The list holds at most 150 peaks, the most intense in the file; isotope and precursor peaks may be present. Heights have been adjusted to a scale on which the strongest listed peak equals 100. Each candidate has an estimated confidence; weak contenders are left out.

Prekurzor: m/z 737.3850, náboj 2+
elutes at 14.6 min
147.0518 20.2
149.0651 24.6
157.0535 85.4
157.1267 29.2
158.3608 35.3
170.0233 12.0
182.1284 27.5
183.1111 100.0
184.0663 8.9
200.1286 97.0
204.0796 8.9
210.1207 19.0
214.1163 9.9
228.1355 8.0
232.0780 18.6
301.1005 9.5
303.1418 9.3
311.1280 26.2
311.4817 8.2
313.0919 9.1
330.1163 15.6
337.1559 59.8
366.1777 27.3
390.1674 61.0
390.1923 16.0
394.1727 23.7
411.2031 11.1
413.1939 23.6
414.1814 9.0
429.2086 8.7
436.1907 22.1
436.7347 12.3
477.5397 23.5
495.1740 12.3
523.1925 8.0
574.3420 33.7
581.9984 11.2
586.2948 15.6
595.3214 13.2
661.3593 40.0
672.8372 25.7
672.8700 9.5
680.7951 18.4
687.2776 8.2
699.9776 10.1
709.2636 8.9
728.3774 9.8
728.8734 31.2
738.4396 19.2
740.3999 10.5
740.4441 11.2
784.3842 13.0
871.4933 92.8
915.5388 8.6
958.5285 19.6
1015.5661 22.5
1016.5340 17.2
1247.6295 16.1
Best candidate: QVGC[+71.0371]GSPLSALGSAR
Reliability: highly likely
Fragment annotation: y6 574.3420, y7 661.3593, y9 871.4933, y10 958.5285, y11 1015.5661, y12^2+ 595.3214, b2 228.1355, y12-H2O^2+ 586.2948, b2-H2O 210.1207, precursor-H2O^2+ 728.3774, precursor-NH3^2+ 728.8734

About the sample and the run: The biological source of the sample is Gallus gallus. The sample: strain: Hy-line Brown; material: serum; heat stress: chronic cyclic 27-35 °C; method: nanoLC-MS/MS Q-TOF positive mode. Protease: trypsin.